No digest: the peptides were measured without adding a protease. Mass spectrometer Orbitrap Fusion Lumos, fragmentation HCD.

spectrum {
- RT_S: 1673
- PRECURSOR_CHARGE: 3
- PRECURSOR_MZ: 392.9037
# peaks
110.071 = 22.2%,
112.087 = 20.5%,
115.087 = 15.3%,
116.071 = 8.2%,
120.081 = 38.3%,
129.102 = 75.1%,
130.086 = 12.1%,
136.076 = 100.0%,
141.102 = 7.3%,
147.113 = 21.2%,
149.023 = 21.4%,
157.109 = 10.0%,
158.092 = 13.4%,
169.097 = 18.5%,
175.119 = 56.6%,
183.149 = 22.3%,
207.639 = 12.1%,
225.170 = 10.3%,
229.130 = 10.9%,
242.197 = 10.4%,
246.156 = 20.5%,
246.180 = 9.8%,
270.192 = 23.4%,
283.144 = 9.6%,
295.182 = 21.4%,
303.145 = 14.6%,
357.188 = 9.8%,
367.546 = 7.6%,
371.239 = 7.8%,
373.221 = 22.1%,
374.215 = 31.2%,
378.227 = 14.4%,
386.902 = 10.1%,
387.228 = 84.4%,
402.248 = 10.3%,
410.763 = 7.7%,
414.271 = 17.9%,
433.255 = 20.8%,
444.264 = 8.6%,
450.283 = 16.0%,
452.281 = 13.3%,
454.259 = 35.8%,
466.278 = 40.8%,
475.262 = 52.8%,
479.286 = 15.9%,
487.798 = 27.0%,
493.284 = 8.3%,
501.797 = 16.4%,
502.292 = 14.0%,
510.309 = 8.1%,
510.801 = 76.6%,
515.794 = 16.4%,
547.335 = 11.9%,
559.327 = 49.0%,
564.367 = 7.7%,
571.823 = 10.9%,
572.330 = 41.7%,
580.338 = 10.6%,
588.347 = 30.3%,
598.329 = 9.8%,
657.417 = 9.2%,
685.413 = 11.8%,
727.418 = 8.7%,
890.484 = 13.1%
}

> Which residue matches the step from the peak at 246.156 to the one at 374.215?
The spacing comes out at 128.059. That corresponds to glutamine (Q), residue mass 128.059.

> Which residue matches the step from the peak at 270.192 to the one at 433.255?
The difference is 163.063, which corresponds to tyrosine (Y), residue mass 163.063.

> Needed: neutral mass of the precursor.
First m/z − 1.00728, then × 3: 1175.689 Da.

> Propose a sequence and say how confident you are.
{"RIYRLTQAR": "99%"}

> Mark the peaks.
imm(R-NH3) 112.087 | imm(Y) 136.076 | y1-H2O 157.109 | y1-NH3 158.092 | y1 175.119 | y2-NH3 229.130 | a2 242.197 | y2 246.156 | b2 270.192 | b4++ 295.182 | y3-NH3 357.188 | int(RLT) 371.239 | y3 374.215 | precursor-H2O+++ 386.902 | precursor-NH3+++ 387.228 | b6++ 402.248 | b3 433.255 | y7++ 454.259 | b7++ 466.278 | y4 475.262 | b8-NH3++ 493.284 | b8++ 501.797 | y8-NH3++ 502.292 | y8++ 510.801 | b4-NH3 572.330 | y5 588.347 | b5-NH3 685.413 | y6-NH3 727.418 | y7-NH3 890.484

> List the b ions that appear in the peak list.
b2, b3, b4, b6, b7 and b8.